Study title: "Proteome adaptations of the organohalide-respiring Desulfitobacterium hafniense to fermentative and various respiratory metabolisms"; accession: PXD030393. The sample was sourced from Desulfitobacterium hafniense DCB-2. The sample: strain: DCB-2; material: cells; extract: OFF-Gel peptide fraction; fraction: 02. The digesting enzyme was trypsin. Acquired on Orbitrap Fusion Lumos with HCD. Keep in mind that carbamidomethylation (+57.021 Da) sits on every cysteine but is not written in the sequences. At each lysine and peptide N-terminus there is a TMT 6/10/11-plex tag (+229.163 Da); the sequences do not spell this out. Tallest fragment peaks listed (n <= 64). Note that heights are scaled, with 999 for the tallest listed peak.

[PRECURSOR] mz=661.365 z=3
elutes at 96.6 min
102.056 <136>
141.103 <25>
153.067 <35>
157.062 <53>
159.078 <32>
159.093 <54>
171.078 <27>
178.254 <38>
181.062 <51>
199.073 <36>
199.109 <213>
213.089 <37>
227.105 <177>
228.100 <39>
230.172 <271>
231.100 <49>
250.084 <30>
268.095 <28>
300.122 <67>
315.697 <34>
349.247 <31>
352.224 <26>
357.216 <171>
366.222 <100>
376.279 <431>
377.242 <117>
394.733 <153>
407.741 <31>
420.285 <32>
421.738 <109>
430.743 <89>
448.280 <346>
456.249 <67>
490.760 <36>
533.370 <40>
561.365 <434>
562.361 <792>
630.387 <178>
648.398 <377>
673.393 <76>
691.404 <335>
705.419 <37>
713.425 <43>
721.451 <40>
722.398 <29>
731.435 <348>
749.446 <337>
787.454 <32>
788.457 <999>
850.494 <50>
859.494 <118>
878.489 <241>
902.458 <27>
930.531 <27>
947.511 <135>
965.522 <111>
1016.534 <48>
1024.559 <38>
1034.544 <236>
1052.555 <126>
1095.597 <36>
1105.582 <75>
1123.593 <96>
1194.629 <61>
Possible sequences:
  FALSTESSAAPEWK (near certain)
Modified residues: only the fixed ones
Formula: C85[13C]8H142N18[15N]2O27
Backbone bonds with an ion: 13 of 13
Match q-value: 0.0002
Measured neutral mass: 1981.073 Da
Residues the ladder does not order: none
Identified fragments:
102.056 <136> "E immonium"
141.103 <25> "?"
153.067 <35> "?"
157.062 <53> "?"
159.078 <32> "internal-SA"
159.093 <54> "W immonium"
171.078 <27> "?"
178.254 <38> "?"
181.062 <51> "?"
199.073 <36> "?"
199.109 <213> "internal-PE-CO"
213.089 <37> "internal-TE-H2O"
227.105 <177> "internal-PE"
228.100 <39> "?"
230.172 <271> "cleaved tag"
231.100 <49> "internal-TE"
250.084 <30> "?"
268.095 <28> "?"
300.122 <67> "?"
315.697 <34> "?"
349.247 <31> "a1"
352.224 <26> "?"
357.216 <171> "?"
366.222 <100> "?"
376.279 <431> "y1"
377.242 <117> "b1"
394.733 <153> "y4++"
407.741 <31> "?"
420.285 <32> "a2"
421.738 <109> "y5-NH3++"
430.743 <89> "?"
448.280 <346> "b2"
456.249 <67> "?"
490.760 <36> "?"
533.370 <40> "a3"
561.365 <434> "b3"
562.361 <792> "y2"
630.387 <178> "b4-H2O"
648.398 <377> "b4"
673.393 <76> "y3-H2O"
691.404 <335> "y3"
705.419 <37> "?"
713.425 <43> "?"
721.451 <40> "a5"
722.398 <29> "?"
731.435 <348> "b5-H2O"
749.446 <337> "b5"
787.454 <32> "?"
788.457 <999> "y4"
850.494 <50> "a6"
859.494 <118> "y5"
878.489 <241> "b6"
902.458 <27> "?"
930.531 <27> "y6"
947.511 <135> "b7-H2O"
965.522 <111> "b7"
1016.534 <48> "?"
1024.559 <38> "a8"
1034.544 <236> "b8-H2O"
1052.555 <126> "b8"
1095.597 <36> "a9"
1105.582 <75> "b9-H2O"
1123.593 <96> "b9"
1194.629 <61> "b10"